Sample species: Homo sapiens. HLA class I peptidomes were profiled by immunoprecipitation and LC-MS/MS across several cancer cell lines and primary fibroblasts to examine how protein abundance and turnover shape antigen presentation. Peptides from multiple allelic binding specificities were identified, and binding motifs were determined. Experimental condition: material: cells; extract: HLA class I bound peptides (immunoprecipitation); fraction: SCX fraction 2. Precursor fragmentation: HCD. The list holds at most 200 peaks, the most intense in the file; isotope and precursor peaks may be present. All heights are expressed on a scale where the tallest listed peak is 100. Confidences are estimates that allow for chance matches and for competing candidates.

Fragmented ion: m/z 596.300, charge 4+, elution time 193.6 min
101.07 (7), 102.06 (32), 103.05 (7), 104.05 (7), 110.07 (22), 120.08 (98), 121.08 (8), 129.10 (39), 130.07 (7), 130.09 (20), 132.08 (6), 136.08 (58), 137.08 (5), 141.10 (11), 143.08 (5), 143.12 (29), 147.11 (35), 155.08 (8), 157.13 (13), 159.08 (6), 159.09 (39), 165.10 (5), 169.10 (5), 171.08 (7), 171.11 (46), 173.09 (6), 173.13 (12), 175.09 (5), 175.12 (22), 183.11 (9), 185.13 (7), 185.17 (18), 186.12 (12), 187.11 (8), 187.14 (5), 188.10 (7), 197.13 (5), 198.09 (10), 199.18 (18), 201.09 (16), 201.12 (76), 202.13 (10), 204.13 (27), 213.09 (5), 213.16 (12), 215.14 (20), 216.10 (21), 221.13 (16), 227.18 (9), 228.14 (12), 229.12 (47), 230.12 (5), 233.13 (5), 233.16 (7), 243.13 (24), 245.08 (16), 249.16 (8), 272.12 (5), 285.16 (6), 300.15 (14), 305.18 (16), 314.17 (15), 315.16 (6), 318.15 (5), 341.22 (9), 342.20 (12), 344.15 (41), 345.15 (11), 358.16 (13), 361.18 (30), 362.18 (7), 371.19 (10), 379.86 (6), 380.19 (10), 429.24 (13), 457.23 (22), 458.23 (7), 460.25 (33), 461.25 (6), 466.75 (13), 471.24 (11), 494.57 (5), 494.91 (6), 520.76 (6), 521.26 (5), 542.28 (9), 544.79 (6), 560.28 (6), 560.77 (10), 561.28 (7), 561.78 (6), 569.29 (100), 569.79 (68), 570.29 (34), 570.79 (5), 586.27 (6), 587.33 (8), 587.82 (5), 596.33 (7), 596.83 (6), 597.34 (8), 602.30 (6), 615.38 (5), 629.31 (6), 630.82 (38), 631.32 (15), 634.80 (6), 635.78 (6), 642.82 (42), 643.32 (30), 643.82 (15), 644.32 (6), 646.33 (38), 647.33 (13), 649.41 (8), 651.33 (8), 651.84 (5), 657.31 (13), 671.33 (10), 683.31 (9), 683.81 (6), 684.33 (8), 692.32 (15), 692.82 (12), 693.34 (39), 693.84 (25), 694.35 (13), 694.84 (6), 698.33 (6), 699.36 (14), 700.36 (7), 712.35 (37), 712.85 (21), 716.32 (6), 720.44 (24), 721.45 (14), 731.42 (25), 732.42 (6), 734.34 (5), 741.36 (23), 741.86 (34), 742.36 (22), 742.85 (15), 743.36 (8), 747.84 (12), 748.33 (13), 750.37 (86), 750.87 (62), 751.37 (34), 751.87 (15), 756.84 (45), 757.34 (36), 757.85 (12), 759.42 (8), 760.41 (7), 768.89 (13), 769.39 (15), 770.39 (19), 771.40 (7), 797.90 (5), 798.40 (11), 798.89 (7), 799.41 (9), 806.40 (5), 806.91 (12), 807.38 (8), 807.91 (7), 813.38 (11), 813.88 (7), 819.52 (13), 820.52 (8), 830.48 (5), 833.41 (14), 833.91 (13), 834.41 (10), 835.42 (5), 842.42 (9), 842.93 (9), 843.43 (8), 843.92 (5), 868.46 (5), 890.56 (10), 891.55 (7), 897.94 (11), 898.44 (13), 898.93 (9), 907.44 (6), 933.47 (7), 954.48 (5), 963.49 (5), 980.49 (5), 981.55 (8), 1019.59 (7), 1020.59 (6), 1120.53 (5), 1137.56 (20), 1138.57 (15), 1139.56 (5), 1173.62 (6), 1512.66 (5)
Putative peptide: VEDIIEAINTFPYRGGSTNTGK (high)
Mods: none; Chemical formula: C104H164N28O36; Monoisotopic mass: 2381.1863 Da; Intensity explained: 55%; Protein match: Collagen alpha-1(XII) chain (COL12A1, Q99715); Location: 500-521; Order taken from the database: V1-E2, I5-E6, Y13-N19
Interpreted peaks: E immonium (102.06), F immonium (120.08), F immonium isotope (121.08), y(1)-H2O (129.10), y(1)-NH3 (130.09), Y immonium (136.08), Y immonium isotope (137.08), y(1) (147.11), int(AI-CO) (157.13), int(TG) (159.08), int(EA-CO) (173.09), int(AI) (185.13), y(2)-H2O (186.12), y(2)-NH3 (187.11), int(NT-CO) (188.10), int(NT-H2O) (198.09), int(II-CO) (199.18), int(EA) (201.09), a(2) (201.12), a(2) isotope (202.13), y(2) (204.13), int(IE-CO) (215.14), int(NT) (216.10), int(II) (227.18), int(IN) (228.14), b(2) (229.12), b(2) isotope (230.12), int(IE) (243.13), int(ED) (245.08), y(3) (305.18), int(IEA) (314.17), int(DII) (342.20), b(3) (344.15), b(3) isotope (345.15), int(EDI) (358.16), y(11)+++ (379.86), b(4) (457.23), b(4) isotope (458.23), int(EDII) (471.24), y(10)++ (520.76), y(11)-H2O++ (560.28), y(11)-NH3++ (560.77), y(11)++ (569.29), y(11)++ isotope (569.79), y(11)++ 2nd isotope (570.29), y(12)++ (642.82), y(12)++ isotope (643.32), y(12)++ 2nd isotope (643.82), y(12)++ 3rd isotope (644.32), y(13)++ (693.34), y(13)++ isotope (693.84), y(13)++ 2nd isotope (694.35), b(6) (699.36), b(6) isotope (700.36), y(14)-H2O++ (741.36), y(14)-NH3++ (741.86), y(14)-NH3++ isotope (742.36), y(14)-NH3++ 2nd isotope (742.85), y(14)-NH3++ 3rd isotope (743.36), y(14)++ (750.37), y(14)++ isotope (750.87), y(14)++ 2nd isotope (751.37), y(14)++ 3rd isotope (751.87), b(7) (770.39), b(7) isotope (771.40), y(15)-H2O++ (797.90), y(15)-NH3++ (798.40), y(15)++ (806.91), y(16)++ (842.42), y(17)-H2O++ (897.94), y(17)-NH3++ (898.44), y(17)-NH3++ isotope (898.93), y(18)-H2O++ (954.48), y(18)++ (963.49), b(9)-NH3 (980.49), y(11)-NH3 (1120.53), y(11) (1137.56), y(11) isotope (1138.57)